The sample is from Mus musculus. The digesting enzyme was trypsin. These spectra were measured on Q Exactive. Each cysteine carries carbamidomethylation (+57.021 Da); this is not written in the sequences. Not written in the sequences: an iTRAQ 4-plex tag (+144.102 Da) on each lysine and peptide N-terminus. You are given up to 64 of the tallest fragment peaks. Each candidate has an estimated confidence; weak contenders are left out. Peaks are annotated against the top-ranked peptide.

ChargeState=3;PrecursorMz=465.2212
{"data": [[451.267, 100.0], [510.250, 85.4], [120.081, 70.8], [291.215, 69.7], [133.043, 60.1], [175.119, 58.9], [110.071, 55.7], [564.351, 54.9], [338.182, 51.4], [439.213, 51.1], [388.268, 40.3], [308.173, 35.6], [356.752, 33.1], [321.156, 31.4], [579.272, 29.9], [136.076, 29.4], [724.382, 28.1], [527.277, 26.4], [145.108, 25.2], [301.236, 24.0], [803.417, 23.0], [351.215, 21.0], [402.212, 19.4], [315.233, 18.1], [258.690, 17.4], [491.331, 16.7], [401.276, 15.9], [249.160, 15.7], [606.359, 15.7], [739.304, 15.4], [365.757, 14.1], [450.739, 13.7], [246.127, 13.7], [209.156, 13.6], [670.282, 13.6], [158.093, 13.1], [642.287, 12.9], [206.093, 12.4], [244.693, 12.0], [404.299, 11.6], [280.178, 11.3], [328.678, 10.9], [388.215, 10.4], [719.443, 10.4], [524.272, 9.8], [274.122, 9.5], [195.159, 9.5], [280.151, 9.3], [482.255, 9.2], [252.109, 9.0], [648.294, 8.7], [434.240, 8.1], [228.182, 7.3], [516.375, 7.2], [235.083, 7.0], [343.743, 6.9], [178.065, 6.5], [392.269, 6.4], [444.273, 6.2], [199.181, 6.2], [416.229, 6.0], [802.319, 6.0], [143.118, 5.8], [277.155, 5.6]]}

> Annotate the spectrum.
y1 +R (175.119) | y2 +Y (338.182) | y3 +L (451.267) | y4 +L (564.351) | y5 +C (724.382) | b1 +Y (308.173) | b2 +M (439.213) | b3 +A (510.250) | b4 +C (670.282) | y1-NH3 (158.093) | y2-NH3 (321.156) | y3-NH3 (434.240) | a1 (280.178) | a3 (482.255) | a4 (642.287) | imm(C(cam)) (133.043) | imm(Y) (136.076) | whole tag (145.108)

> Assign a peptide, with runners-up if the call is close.
1. YMACCLLYR, probability 99%